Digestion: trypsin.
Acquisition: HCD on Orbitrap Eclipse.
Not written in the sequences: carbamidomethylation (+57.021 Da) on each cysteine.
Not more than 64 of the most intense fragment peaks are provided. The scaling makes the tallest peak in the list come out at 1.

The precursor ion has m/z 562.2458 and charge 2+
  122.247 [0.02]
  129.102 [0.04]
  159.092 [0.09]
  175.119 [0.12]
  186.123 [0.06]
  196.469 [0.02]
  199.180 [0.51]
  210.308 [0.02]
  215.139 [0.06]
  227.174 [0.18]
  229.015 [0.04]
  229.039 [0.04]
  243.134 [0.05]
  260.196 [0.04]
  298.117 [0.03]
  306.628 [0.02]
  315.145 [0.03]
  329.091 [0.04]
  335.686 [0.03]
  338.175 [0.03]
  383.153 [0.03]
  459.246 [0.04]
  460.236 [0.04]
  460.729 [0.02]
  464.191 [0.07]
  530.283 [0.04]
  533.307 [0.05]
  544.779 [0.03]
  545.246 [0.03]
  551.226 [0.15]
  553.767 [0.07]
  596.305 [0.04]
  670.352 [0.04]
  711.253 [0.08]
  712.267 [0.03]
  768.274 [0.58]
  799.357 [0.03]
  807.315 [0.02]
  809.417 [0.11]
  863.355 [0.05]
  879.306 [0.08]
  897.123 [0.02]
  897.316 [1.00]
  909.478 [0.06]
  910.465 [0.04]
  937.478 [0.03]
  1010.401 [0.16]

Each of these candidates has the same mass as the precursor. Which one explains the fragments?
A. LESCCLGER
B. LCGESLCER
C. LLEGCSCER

C
Looking at matched b and y ions, we get 3 for A, 3 for B and 8 for C.

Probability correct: 0.99
Fragment assignments: 175.12 [y1+], 199.18 [a2+], 215.14 [internal LE-CO], 227.17 [b2+], 243.13 [internal LE], 464.19 [y3+], 551.23 [y4+], 711.25 [y5+], 768.27 [y6+], 879.31 [y7-H2O+], 897.32 [y7+], 1010.40 [y8+]